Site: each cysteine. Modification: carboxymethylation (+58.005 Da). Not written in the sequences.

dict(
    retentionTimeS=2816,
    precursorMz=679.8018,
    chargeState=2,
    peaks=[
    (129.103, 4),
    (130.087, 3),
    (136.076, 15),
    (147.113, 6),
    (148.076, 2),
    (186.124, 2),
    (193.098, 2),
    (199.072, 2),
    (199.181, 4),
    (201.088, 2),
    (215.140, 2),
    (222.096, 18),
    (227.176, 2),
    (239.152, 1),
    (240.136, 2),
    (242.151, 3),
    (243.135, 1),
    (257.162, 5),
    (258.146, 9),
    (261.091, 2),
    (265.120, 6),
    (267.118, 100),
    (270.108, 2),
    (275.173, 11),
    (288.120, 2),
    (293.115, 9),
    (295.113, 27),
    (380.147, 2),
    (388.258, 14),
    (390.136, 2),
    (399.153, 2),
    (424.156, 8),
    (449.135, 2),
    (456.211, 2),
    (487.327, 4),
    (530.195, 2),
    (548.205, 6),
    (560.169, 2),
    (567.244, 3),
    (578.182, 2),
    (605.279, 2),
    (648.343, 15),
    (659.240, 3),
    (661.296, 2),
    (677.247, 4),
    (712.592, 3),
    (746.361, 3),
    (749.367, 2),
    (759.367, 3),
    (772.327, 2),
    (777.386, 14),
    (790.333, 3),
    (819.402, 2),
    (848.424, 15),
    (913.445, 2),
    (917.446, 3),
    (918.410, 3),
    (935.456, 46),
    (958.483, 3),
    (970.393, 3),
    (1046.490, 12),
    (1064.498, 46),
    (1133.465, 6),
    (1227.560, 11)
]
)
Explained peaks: 147.11 [y1 +K] | 275.17 [y2 +Q] | 388.26 [y3 +I] | 487.33 [y4 +V] | 648.34 [y5 +C] | 777.39 [y6 +E] | 848.42 [y7 +A] | 935.46 [y8 +S] | 1064.50 [y9 +E] | 1227.56 [y10 +Y] | 295.11 [b2 +MY] | 424.16 [b3 +E] | 129.10 [y1-H2O] | 130.09 [y1-NH3] | 257.16 [y2-H2O] | 258.15 [y2-NH3] | 917.45 [y8-H2O] | 1046.49 [y9-H2O] | 605.28 [y10-H2O++] | 267.12 [a2] | 201.09 [AE internal] | 242.15 [IQ internal] | 261.09 [CV internal] | 265.12 [YE-CO internal] | 270.11 [ESA-H2O internal] | 288.12 [ESA internal] | 293.12 [YE internal] | 380.15 [YES internal] | 390.14 [ECV internal] | 449.14 [SAEC internal] | 136.08 [imm Y]
Best match: MYESAECVIQK
Confidence in the match: firm
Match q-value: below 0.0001; Protein's organism: Mus musculus

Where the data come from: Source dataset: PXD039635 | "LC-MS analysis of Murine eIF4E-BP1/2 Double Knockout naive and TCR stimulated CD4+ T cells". Biological source: Mus musculus. Proteomes of naive CD4+ T cells from eIF4E-BP1/2 double knockout and wild type mice are compared before and after 48 h TCR stimulation. The design tests the effect of loss of the eIF4E-binding proteins and of T cell stimulation. Sample details: material: CD4+ T cells. Digestion was done with trypsin. MS used: Orbitrap Fusion.